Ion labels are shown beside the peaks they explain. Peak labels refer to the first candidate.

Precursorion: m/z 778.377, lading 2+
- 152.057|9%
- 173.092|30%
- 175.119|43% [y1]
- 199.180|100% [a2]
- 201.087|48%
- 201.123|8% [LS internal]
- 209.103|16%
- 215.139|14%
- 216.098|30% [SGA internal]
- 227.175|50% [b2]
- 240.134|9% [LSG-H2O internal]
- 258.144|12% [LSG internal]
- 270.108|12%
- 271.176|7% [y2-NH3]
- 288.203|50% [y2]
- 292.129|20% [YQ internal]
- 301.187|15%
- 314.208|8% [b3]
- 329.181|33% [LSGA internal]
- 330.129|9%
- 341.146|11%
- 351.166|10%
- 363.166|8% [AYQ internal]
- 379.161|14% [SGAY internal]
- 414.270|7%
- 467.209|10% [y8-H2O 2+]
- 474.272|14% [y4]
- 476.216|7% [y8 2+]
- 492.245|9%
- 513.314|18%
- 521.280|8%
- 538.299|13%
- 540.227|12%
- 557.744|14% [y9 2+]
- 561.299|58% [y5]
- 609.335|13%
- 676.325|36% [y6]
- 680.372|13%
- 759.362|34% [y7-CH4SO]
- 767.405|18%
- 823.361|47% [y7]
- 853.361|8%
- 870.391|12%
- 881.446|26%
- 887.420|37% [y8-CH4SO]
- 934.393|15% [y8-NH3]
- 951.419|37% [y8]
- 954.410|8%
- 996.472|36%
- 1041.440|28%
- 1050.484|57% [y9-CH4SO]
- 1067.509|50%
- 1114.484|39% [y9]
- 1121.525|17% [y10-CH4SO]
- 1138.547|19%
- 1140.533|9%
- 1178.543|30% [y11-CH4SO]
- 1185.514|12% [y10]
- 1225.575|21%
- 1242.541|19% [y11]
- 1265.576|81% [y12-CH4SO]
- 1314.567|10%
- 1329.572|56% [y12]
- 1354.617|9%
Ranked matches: {"ILSGAYQM(ox)DSGEIR": "99%"}
Mods: oxidation on M8
Theoretical neutral mass: 1554.7348 Da
Protein: Xylose ABC transporter, ATP-binding protein (xylG, Q5LV39)
Location: 55-68
Taxon: Ruegeria pomeroyi
Residues whose order the peaks leave open: G11-E12
Likely co-fragmented peptide: AEESAADNSAASYLR (2+), giving b2 201.09, b3 330.13, y4 538.30, y5 609.34, y6 680.37, y7 767.41, y8 881.45, y9 996.47, y10 1067.51, y11 1138.55, y12 1225.58, y13 1354.62

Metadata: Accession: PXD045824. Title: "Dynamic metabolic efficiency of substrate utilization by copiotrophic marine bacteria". The study's record names Alteromonas macleodii and Ruegeria pomeroyi DSS-3. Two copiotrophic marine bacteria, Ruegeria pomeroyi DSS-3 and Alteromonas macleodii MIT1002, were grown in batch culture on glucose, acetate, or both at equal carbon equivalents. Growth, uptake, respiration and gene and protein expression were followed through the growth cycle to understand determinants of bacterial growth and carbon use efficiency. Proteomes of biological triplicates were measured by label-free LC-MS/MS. Recorded for this sample: strain: DSS-3; material: cells; medium: glucose + acetate. Proteolytic enzyme: trypsin. Spectra were acquired on Orbitrap Fusion.